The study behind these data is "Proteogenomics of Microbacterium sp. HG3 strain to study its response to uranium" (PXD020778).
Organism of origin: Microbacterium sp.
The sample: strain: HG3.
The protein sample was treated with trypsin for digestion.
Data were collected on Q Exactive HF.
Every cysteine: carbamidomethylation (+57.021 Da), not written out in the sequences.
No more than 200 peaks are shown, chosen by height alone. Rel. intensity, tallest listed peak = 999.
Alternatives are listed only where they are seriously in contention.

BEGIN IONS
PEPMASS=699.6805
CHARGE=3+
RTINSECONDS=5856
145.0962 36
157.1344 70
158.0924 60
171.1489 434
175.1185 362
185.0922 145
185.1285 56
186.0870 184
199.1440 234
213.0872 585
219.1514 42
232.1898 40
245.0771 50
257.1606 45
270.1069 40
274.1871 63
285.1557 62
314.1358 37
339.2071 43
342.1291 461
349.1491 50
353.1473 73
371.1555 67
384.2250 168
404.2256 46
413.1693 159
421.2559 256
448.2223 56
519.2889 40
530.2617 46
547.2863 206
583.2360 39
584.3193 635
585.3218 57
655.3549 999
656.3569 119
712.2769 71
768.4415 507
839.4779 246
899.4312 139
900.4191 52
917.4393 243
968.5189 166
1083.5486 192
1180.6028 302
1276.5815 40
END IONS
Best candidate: VVGQYPDGTPDEALAYFVR
How sure: high, 99%
Formula: C96H141N23O30 | Calculated monoisotopic mass: 2096.0215 Da | Precursor mass error: -0.9 ppm | Share of listed intensity explained: 96% | Bonds covered: 13 of 18 | Order taken from the database: G3-Q4, P6-T9
What each peak is: 157.13 int AL-CO; 158.09 y1-NH3; 171.15 a2; 175.12 y1; 185.09 int PD-CO; 185.13 int AL; 186.09 int GQ; 199.14 b2; 213.09 int PD; 245.08 int DE; 257.16 y2-NH3; 270.11 int PDG; 274.19 y2; 285.16 int VGQ; 314.14 int TPD; 342.13 int PDE; 349.15 int GQY; 371.16 int PDGT; 384.23 b4; 404.23 y3-NH3; 413.17 int PDEA; 421.26 y3; 448.22 int VGQY; 519.29 a5; 530.26 b5-NH3; 547.29 b5; 583.24 int PDGTPD; 584.32 y4; 585.32 y4 iso1; 655.35 y5; 656.36 y5 iso1; 768.44 y6; 839.48 y7; 899.43 b9-H2O; 900.42 b9-NH3; 917.44 b9; 968.52 y8; 1083.55 y9; 1180.60 y10